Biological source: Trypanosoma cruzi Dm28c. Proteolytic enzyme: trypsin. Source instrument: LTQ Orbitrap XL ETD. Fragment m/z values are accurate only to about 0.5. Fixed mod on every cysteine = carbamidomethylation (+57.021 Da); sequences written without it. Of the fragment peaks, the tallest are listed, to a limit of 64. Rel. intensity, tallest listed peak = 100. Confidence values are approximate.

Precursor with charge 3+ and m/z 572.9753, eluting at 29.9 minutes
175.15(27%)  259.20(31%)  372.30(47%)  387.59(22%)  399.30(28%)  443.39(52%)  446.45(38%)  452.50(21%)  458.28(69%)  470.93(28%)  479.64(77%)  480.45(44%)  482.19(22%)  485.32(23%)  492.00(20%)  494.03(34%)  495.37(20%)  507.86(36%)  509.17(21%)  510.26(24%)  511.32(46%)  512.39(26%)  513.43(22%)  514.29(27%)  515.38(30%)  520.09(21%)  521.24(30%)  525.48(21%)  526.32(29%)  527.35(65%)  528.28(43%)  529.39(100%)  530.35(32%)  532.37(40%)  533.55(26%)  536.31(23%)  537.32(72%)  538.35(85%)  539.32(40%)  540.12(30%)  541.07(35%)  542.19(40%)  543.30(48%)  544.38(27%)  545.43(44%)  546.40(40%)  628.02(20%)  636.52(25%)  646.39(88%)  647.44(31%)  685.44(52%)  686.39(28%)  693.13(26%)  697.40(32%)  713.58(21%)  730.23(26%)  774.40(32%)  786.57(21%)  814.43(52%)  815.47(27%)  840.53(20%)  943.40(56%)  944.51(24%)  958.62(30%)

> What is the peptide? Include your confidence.
TRAEVQEEKAELSVK (high, 99%)

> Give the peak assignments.
259.20,y7+++
387.59,y10+++ or y7++
446.45,y4
452.50,y8++
458.28,b4
536.31,b9++
636.52,b11++
646.39,y6
647.44,y6 M+1
685.44,b6
686.39,b6 M+1
693.13,b12++
774.40,y7
814.43,b7
815.47,b7 M+1
943.40,b8
944.51,b8 M+1

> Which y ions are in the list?
y4, y6, y7 and y8.

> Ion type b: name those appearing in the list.
b4, b6, b7, b8, b9, b11 and b12.

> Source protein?
Putative kinetoplast DNA-associated protein (C3747_72g141, A0A2V2WUE9), residues 1003 to 1017; the same sequence is also encoded elsewhere (other genes: 5).

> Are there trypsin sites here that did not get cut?
Uncut after R2 and K9; total 2.